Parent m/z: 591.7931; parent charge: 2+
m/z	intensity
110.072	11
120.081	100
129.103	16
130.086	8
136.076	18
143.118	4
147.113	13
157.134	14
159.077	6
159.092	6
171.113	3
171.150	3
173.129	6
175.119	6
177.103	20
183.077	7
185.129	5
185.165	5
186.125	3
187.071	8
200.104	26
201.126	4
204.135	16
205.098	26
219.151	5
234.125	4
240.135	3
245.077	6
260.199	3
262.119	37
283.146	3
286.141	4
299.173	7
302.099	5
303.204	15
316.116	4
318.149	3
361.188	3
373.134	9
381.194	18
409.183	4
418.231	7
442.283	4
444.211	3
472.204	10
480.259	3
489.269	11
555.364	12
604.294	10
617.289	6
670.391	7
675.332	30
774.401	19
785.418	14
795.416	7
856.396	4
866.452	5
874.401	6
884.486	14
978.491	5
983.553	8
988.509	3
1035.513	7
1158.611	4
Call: FGGFVADADVGK - confident
Modifications: none | Formula: C54H79N13O17 | Monoisotopic mass: 1181.5717 Da | Precursor error: -0.0 ppm | Bonds covered: 11 of 11 | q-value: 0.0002 | Precursor neutral mass: 1181.572 Da
Peak assignments: 120.081 [F immonium], 129.103 [y(1)-H2O], 130.086 [y(1)-NH3], 143.118 [VA-CO internal], 147.113 [y(1)], 159.077 [AD-CO internal], 171.113 [VA internal], 177.103 [a(2)], 186.125 [y(2)-H2O], 187.071 [AD internal], 204.135 [y(2)], 205.098 [b(2)], 234.125 [a(3)], 262.119 [b(3)], 286.141 [VAD internal], 302.099 [DAD internal], 303.204 [y(3)], 361.188 [GGFV internal], 373.134 [ADAD internal], 418.231 [y(4)], 489.269 [y(5)], 604.294 [y(6)], 675.332 [y(7)], 774.401 [y(8)], 978.491 [y(10)], 1035.513 [y(11)]

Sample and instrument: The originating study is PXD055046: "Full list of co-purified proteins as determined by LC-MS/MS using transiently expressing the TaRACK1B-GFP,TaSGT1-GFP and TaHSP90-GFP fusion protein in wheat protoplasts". The sample is from Triticum aestivum. Sample conditions: material: protoplasts; genotype: transient expression of TaSGT1-GFP; treatment: bait TaSGT1-GFP; time: 16 h after transfection; extract: immunoprecipitation eluate. Proteins were proteolysed with trypsin. Ions fragmented via HCD.